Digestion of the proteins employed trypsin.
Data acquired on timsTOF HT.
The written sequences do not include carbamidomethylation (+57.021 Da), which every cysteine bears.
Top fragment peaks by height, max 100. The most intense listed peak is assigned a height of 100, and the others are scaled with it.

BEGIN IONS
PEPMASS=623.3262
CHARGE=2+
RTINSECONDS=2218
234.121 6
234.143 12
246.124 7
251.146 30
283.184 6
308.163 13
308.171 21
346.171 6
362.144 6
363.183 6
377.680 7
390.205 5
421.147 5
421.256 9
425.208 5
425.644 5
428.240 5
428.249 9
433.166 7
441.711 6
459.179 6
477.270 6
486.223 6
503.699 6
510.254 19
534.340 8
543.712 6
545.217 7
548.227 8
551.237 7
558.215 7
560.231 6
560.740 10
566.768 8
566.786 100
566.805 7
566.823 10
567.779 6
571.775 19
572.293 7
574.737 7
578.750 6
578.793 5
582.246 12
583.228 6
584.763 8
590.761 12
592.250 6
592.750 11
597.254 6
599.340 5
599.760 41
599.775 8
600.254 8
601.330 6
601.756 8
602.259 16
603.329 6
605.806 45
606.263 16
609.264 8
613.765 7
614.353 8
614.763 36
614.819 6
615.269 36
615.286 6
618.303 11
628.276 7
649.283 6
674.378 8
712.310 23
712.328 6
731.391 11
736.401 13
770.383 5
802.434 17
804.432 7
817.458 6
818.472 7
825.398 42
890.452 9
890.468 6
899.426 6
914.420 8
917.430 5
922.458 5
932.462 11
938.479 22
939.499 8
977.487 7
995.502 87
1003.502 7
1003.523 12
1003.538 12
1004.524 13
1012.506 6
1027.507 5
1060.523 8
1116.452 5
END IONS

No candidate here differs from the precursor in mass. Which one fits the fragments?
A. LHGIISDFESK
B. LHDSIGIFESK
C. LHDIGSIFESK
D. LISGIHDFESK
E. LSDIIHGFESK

The answer is LHGIISDFESK, option A. How many b and y ions does each candidate match? 14 for A, 8 for B, 8 for C, 7 for D and 6 for E.

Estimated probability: 99%
Peak labels: y2 234.143; b2 251.146; b3 308.171; y3 363.183; b4 421.256; y4 510.254; b5 534.340; y10^2 566.786; prec-NH3^2 614.819; y6 712.310; b7 736.401; y7 825.398; y8 938.479; y9-H2O 977.487; y9 995.502; b9 1012.506